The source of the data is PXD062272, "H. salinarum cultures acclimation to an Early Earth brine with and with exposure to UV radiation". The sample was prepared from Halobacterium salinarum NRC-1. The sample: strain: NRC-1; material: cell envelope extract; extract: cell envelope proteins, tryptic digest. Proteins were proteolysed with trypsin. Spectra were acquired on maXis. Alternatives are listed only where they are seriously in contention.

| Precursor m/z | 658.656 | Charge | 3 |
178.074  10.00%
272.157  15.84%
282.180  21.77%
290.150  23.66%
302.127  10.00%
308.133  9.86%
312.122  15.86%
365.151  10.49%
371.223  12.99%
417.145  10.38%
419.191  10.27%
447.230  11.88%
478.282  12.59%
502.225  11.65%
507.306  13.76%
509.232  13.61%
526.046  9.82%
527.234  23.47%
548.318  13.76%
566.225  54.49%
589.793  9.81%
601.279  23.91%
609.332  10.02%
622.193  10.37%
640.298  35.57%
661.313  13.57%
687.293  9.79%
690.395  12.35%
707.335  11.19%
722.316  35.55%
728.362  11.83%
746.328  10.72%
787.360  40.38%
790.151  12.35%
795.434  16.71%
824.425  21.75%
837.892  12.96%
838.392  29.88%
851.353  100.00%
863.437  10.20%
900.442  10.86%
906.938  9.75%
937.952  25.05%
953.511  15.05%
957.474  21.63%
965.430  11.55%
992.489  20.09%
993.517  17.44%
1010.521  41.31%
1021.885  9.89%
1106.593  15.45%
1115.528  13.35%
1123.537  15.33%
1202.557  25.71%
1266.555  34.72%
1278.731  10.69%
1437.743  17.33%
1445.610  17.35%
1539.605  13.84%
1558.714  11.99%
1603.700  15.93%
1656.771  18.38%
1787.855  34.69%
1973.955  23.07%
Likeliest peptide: VSIALSHSGTGIEGVM(ox)EDR
ID confidence: 99%
PTMs: oxidation on M16; Theoretical neutral mass: 1972.9524 Da; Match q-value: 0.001
Marked peaks: 282.180 b3-H2O; 290.150 y2; 371.223 b4; 419.191 y3; 502.225 y9-H2O++; 566.225 y4; 690.395 b7-H2O; 722.316 y6; 787.360 y7-CH4SO; 795.434 b8; 837.892 y16++; 851.353 y7; 900.442 b18++; 937.952 y18++; 953.511 b10; 1010.521 b11; 1115.528 y11-CH4SO; 1266.555 y12; 1656.771 y16-H2O; 1787.855 y17; 1973.955 prec